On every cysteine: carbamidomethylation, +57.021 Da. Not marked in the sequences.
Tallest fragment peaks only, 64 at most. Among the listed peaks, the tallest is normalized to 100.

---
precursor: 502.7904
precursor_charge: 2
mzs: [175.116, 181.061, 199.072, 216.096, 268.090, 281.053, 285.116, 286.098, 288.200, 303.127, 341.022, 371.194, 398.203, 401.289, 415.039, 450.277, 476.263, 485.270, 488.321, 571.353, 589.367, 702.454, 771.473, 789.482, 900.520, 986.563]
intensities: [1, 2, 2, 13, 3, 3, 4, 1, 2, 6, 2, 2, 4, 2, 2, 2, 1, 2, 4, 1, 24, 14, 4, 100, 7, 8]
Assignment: QSSTSLIIR (65%); or SQSTSLIIR (30%)
These differ by one swap of neighbours.
Neutral mass: 1003.566 Da
Assigned peaks (top candidate): 789.482 is y7+ | 702.454 is y6+ | 216.096 is b2+ | 303.127 is b3+ | 771.473 is y7-H2O+ | 285.116 is b3-H2O+ | 401.289 is y3+ | 199.072 is b2-NH3+ | 288.200 is y2+ | 175.116 is y1+ | 286.098 is b3-NH3+

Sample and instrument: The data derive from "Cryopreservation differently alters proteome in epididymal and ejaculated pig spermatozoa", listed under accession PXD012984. The sample under study is from Sus scrofa domesticus. Sample conditions: material: spermatozoa. Digest: trypsin. Data were collected on TripleTOF 5600.